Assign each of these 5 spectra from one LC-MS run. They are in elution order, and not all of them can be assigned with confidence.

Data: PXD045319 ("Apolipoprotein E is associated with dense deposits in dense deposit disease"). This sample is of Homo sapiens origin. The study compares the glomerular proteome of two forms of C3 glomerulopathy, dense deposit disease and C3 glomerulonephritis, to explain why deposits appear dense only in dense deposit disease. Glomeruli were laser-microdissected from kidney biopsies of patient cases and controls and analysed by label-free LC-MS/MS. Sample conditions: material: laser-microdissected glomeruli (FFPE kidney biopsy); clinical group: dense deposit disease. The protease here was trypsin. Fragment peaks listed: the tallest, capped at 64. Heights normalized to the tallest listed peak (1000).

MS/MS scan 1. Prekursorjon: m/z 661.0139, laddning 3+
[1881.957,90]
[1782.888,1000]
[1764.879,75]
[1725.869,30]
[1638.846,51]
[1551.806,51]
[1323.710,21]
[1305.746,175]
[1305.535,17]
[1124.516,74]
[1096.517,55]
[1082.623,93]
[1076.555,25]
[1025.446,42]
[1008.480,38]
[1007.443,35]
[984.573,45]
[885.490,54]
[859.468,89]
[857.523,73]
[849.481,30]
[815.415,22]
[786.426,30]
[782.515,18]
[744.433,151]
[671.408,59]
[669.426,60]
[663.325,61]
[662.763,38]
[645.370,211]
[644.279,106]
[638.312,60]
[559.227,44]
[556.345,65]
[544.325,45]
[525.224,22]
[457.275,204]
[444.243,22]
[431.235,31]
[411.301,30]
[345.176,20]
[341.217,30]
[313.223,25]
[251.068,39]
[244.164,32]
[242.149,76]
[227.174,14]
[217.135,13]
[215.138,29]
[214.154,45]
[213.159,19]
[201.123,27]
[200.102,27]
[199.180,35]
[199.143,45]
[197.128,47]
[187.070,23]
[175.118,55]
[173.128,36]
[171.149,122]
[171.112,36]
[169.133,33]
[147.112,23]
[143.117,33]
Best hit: VVGSSGTQEASVLVTIQQR plus a sodium ion in place of a proton (+21.982 Da), site not determined
Match confidence: fairly confident, 90%
Runners-up: none close
Ion assignments:
[1881.957,90] (y18)
[1782.888,1000] (y17)
[1764.879,75] (y17-H2O)
[1725.869,30] (y16)
[1638.846,51] (y15)
[1551.806,51] (y14)
[1323.710,21] (n/a)
[1305.746,175] (n/a)
[1305.535,17] (n/a)
[1124.516,74] (b12)
[1096.517,55] (a12)
[1082.623,93] (n/a)
[1076.555,25] (n/a)
[1025.446,42] (b11)
[1008.480,38] (n/a)
[1007.443,35] (b11-H2O)
[984.573,45] (n/a)
[885.490,54] (n/a)
[859.468,89] (n/a)
[857.523,73] (y7)
[849.481,30] (n/a)
[815.415,22] (n/a)
[786.426,30] (n/a)
[782.515,18] (n/a)
[744.433,151] (y6)
[671.408,59] (n/a)
[669.426,60] (n/a)
[663.325,61] (n/a)
[662.763,38] (n/a)
[645.370,211] (y5)
[644.279,106] (n/a)
[638.312,60] (n/a)
[559.227,44] (n/a)
[556.345,65] (n/a)
[544.325,45] (n/a)
[525.224,22] (n/a)
[457.275,204] (n/a)
[444.243,22] (n/a)
[431.235,31] (y3)
[411.301,30] (n/a)
[345.176,20] (n/a)
[341.217,30] (n/a)
[313.223,25] (n/a)
[251.068,39] (n/a)
[244.164,32] (n/a)
[242.149,76] (internal IQ)
[227.174,14] (n/a)
[217.135,13] (n/a)
[215.138,29] (internal TI)
[214.154,45] (internal IQ-CO)
[213.159,19] (internal VL)
[201.123,27] (internal VT)
[200.102,27] (n/a)
[199.180,35] (n/a)
[199.143,45] (b2)
[197.128,47] (internal TI-H2O)
[187.070,23] (n/a)
[175.118,55] (y1)
[173.128,36] (internal VT-CO)
[171.149,122] (a2)
[171.112,36] (n/a)
[169.133,33] (n/a)
[147.112,23] (n/a)
[143.117,33] (n/a)

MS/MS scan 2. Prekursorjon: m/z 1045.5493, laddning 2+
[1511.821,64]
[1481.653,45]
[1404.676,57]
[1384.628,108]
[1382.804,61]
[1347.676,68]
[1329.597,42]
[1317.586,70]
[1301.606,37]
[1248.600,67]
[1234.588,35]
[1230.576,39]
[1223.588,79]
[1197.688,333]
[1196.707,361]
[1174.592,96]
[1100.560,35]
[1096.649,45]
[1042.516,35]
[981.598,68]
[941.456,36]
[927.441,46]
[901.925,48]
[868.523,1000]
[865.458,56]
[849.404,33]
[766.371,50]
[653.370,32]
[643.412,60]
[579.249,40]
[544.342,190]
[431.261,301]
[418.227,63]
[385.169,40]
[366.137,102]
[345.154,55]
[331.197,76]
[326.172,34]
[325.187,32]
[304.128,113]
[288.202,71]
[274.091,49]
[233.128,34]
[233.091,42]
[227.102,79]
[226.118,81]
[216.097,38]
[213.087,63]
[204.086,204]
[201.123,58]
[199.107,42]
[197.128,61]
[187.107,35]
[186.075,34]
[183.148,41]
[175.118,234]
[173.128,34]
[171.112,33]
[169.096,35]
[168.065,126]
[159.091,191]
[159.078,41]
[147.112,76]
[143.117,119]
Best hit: YSAWAESVTNLPQVIK(fo)QK
Match confidence: leaning, 80%
Runners-up: YSAWAESVTNLPQVIKQK(fo) (doubtful, 5%)
Ion assignments under the best match:
[1511.821,64] (y13)
[1481.653,45] (n/a)
[1404.676,57] (n/a)
[1384.628,108] (n/a)
[1382.804,61] (y12)
[1347.676,68] (n/a)
[1329.597,42] (n/a)
[1317.586,70] (n/a)
[1301.606,37] (b12-H2O)
[1248.600,67] (n/a)
[1234.588,35] (n/a)
[1230.576,39] (n/a)
[1223.588,79] (n/a)
[1197.688,333] (n/a)
[1196.707,361] (y10)
[1174.592,96] (n/a)
[1100.560,35] (n/a)
[1096.649,45] (n/a)
[1042.516,35] (n/a)
[981.598,68] (y8)
[941.456,36] (n/a)
[927.441,46] (n/a)
[901.925,48] (n/a)
[868.523,1000] (y7)
[865.458,56] (n/a)
[849.404,33] (n/a)
[766.371,50] (n/a)
[653.370,32] (n/a)
[643.412,60] (y5)
[579.249,40] (b5)
[544.342,190] (y4)
[431.261,301] (y3)
[418.227,63] (n/a)
[385.169,40] (n/a)
[366.137,102] (n/a)
[345.154,55] (internal SAW)
[331.197,76] (n/a)
[326.172,34] (n/a)
[325.187,32] (internal NLP)
[304.128,113] (b3-H2O)
[288.202,71] (n/a)
[274.091,49] (n/a)
[233.128,34] (n/a)
[233.091,42] (b2-H2O)
[227.102,79] (n/a)
[226.118,81] (internal PQ)
[216.097,38] (internal TN)
[213.087,63] (n/a)
[204.086,204] (n/a)
[201.123,58] (internal VT)
[199.107,42] (n/a)
[197.128,61] (n/a)
[187.107,35] (internal SV)
[186.075,34] (n/a)
[183.148,41] (n/a)
[175.118,234] (n/a)
[173.128,34] (internal VT-CO)
[171.112,33] (n/a)
[169.096,35] (internal SV-H2O)
[168.065,126] (n/a)
[159.091,191] (imm W)
[159.078,41] (internal SA)
[147.112,76] (y1)
[143.117,119] (n/a)

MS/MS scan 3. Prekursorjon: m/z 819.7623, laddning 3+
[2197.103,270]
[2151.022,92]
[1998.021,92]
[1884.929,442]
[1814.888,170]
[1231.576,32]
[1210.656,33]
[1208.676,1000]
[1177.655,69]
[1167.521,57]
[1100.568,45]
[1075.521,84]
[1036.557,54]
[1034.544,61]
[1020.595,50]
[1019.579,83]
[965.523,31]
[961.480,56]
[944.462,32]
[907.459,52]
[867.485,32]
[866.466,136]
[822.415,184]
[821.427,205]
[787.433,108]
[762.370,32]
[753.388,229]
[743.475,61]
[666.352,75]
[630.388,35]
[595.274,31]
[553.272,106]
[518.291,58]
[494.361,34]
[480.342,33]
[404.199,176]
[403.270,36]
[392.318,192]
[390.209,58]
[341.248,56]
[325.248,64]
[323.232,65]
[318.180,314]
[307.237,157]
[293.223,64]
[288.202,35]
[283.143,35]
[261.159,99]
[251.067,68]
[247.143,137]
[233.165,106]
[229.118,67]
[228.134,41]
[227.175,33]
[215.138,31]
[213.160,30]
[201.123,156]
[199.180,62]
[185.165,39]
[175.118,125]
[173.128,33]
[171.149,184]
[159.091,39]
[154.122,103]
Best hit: LFAQLAGEDAEISAFELQTILR plus a sodium ion in place of a proton (+21.982 Da), site not determined
Match confidence: fairly confident, 90%
Runners-up: none close
Ion assignments:
[2197.103,270] (y20)
[2151.022,92] (n/a)
[1998.021,92] (y18)
[1884.929,442] (y17)
[1814.888,170] (n/a)
[1231.576,32] (n/a)
[1210.656,33] (n/a)
[1208.676,1000] (n/a)
[1177.655,69] (y10)
[1167.521,57] (b11)
[1100.568,45] (n/a)
[1075.521,84] (n/a)
[1036.557,54] (n/a)
[1034.544,61] (n/a)
[1020.595,50] (n/a)
[1019.579,83] (y8)
[965.523,31] (n/a)
[961.480,56] (n/a)
[944.462,32] (n/a)
[907.459,52] (y16++)
[867.485,32] (n/a)
[866.466,136] (n/a)
[822.415,184] (n/a)
[821.427,205] (n/a)
[787.433,108] (n/a)
[762.370,32] (n/a)
[753.388,229] (n/a)
[743.475,61] (y6)
[666.352,75] (n/a)
[630.388,35] (y5)
[595.274,31] (n/a)
[553.272,106] (n/a)
[518.291,58] (n/a)
[494.361,34] (n/a)
[480.342,33] (n/a)
[404.199,176] (n/a)
[403.270,36] (n/a)
[392.318,192] (n/a)
[390.209,58] (n/a)
[341.248,56] (n/a)
[325.248,64] (n/a)
[323.232,65] (n/a)
[318.180,314] (n/a)
[307.237,157] (n/a)
[293.223,64] (n/a)
[288.202,35] (y2)
[283.143,35] (n/a)
[261.159,99] (b2)
[251.067,68] (n/a)
[247.143,137] (n/a)
[233.165,106] (a2)
[229.118,67] (n/a)
[228.134,41] (n/a)
[227.175,33] (n/a)
[215.138,31] (n/a)
[213.160,30] (n/a)
[201.123,156] (n/a)
[199.180,62] (n/a)
[185.165,39] (n/a)
[175.118,125] (y1)
[173.128,33] (n/a)
[171.149,184] (n/a)
[159.091,39] (n/a)
[154.122,103] (n/a)

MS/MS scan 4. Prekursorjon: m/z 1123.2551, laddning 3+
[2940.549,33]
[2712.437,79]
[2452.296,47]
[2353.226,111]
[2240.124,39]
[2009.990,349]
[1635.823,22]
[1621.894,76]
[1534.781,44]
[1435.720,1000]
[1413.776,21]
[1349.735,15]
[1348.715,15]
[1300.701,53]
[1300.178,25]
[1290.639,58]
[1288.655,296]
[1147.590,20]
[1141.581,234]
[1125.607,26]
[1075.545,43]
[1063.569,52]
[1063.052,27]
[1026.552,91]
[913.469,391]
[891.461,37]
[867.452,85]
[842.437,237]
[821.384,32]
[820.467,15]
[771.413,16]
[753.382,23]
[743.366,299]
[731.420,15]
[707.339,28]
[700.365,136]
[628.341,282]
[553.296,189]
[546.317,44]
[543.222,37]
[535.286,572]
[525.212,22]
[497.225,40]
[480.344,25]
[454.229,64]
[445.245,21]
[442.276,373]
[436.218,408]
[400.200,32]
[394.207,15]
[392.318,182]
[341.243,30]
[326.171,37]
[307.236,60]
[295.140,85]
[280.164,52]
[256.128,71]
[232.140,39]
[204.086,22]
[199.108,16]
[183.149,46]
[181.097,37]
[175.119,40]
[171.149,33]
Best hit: C(cam)GPIDLLFVLDSSESIGLQNFEIAK(me)DFVVK
Match confidence: doubtful, 25%
Runners-up: C(cam)GPIDLLFVLDSSESIGLQNFE(me)IAKDFVVK (doubtful, 5%); something else (leaning, 70%)
Ion assignments under the best match:
[2940.549,33] (y26)
[2712.437,79] (y24)
[2452.296,47] (y22)
[2353.226,111] (y21)
[2240.124,39] (y20)
[2009.990,349] (n/a)
[1635.823,22] (n/a)
[1621.894,76] (y14)
[1534.781,44] (n/a)
[1435.720,1000] (n/a)
[1413.776,21] (n/a)
[1349.735,15] (n/a)
[1348.715,15] (n/a)
[1300.701,53] (n/a)
[1300.178,25] (y23++)
[1290.639,58] (n/a)
[1288.655,296] (n/a)
[1147.590,20] (n/a)
[1141.581,234] (n/a)
[1125.607,26] (n/a)
[1075.545,43] (n/a)
[1063.569,52] (n/a)
[1063.052,27] (y19++)
[1026.552,91] (n/a)
[913.469,391] (n/a)
[891.461,37] (n/a)
[867.452,85] (n/a)
[842.437,237] (n/a)
[821.384,32] (n/a)
[820.467,15] (n/a)
[771.413,16] (n/a)
[753.382,23] (n/a)
[743.366,299] (n/a)
[731.420,15] (n/a)
[707.339,28] (n/a)
[700.365,136] (n/a)
[628.341,282] (n/a)
[553.296,189] (n/a)
[546.317,44] (n/a)
[543.222,37] (b5)
[535.286,572] (n/a)
[525.212,22] (b5-H2O)
[497.225,40] (n/a)
[480.344,25] (n/a)
[454.229,64] (n/a)
[445.245,21] (n/a)
[442.276,373] (n/a)
[436.218,408] (n/a)
[400.200,32] (n/a)
[394.207,15] (n/a)
[392.318,182] (n/a)
[341.243,30] (n/a)
[326.171,37] (n/a)
[307.236,60] (n/a)
[295.140,85] (n/a)
[280.164,52] (n/a)
[256.128,71] (n/a)
[232.140,39] (n/a)
[204.086,22] (n/a)
[199.108,16] (n/a)
[183.149,46] (n/a)
[181.097,37] (n/a)
[175.119,40] (n/a)
[171.149,33] (n/a)

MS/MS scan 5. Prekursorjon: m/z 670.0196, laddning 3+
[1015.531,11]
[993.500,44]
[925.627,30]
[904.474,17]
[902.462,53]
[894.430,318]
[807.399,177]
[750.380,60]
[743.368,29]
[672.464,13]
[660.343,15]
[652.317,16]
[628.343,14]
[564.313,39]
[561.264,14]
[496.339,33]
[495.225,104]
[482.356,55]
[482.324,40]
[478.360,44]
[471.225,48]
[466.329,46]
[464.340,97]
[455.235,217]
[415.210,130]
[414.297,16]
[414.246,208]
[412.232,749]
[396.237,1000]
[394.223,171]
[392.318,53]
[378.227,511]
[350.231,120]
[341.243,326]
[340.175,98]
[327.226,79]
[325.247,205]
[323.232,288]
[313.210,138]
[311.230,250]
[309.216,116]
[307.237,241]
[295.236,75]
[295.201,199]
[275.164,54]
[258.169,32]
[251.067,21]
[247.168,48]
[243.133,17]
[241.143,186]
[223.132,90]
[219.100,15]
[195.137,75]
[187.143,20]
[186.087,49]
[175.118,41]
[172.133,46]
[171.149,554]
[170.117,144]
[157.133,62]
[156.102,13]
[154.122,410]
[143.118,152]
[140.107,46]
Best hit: ANIVM(diox)VLEIVSGGELFER
Match confidence: tentative, 40%
Runners-up: something else (tentative, 60%)
Ion assignments:
[1015.531,11] (n/a)
[993.500,44] (y9)
[925.627,30] (n/a)
[904.474,17] (n/a)
[902.462,53] (b8)
[894.430,318] (y8)
[807.399,177] (y7)
[750.380,60] (y6)
[743.368,29] (n/a)
[672.464,13] (n/a)
[660.343,15] (b6)
[652.317,16] (n/a)
[628.343,14] (n/a)
[564.313,39] (y4)
[561.264,14] (b5)
[496.339,33] (n/a)
[495.225,104] (n/a)
[482.356,55] (n/a)
[482.324,40] (n/a)
[478.360,44] (n/a)
[471.225,48] (n/a)
[466.329,46] (n/a)
[464.340,97] (n/a)
[455.235,217] (n/a)
[415.210,130] (n/a)
[414.297,16] (n/a)
[414.246,208] (n/a)
[412.232,749] (n/a)
[396.237,1000] (n/a)
[394.223,171] (n/a)
[392.318,53] (n/a)
[378.227,511] (n/a)
[350.231,120] (n/a)
[341.243,326] (n/a)
[340.175,98] (n/a)
[327.226,79] (n/a)
[325.247,205] (n/a)
[323.232,288] (n/a)
[313.210,138] (n/a)
[311.230,250] (n/a)
[309.216,116] (n/a)
[307.237,241] (n/a)
[295.236,75] (n/a)
[295.201,199] (n/a)
[275.164,54] (n/a)
[258.169,32] (n/a)
[251.067,21] (n/a)
[247.168,48] (n/a)
[243.133,17] (n/a)
[241.143,186] (n/a)
[223.132,90] (n/a)
[219.100,15] (n/a)
[195.137,75] (n/a)
[187.143,20] (n/a)
[186.087,49] (b2)
[175.118,41] (y1)
[172.133,46] (n/a)
[171.149,554] (n/a)
[170.117,144] (n/a)
[157.133,62] (n/a)
[156.102,13] (n/a)
[154.122,410] (n/a)
[143.118,152] (n/a)
[140.107,46] (n/a)